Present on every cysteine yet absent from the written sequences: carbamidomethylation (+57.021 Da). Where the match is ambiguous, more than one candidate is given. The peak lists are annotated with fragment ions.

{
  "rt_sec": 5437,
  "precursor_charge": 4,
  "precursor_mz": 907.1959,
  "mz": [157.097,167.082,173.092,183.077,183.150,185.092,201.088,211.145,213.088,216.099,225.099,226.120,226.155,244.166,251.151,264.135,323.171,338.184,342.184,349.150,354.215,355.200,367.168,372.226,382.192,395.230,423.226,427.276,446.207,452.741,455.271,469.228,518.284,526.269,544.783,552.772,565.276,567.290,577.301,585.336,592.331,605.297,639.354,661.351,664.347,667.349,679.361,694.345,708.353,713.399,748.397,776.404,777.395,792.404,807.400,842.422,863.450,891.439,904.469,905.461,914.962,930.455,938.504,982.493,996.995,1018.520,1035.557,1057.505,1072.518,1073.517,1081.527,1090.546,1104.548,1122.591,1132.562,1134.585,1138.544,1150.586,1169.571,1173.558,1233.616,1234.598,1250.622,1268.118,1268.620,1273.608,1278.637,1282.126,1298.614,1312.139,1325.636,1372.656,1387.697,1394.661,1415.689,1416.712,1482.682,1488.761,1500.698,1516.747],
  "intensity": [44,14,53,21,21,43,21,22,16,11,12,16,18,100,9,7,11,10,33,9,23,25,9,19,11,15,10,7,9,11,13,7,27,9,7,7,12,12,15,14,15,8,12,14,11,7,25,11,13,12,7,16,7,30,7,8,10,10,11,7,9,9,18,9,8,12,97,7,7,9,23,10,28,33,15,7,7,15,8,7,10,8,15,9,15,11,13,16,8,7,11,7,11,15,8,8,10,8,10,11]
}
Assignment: none found
Neutral mass: 3624.754 Da

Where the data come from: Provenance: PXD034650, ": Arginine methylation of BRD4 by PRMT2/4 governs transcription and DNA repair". The biological source of the sample is Homo sapiens. Recorded for this sample: strain: HEK293T; material: Myc-BRD4 immunoprecipitate gel band; genotype: overexpression of Myc-BRD4. Peptides were generated by digestion with trypsin. Recorded with HCD fragmentation (instrument: Orbitrap Fusion Lumos).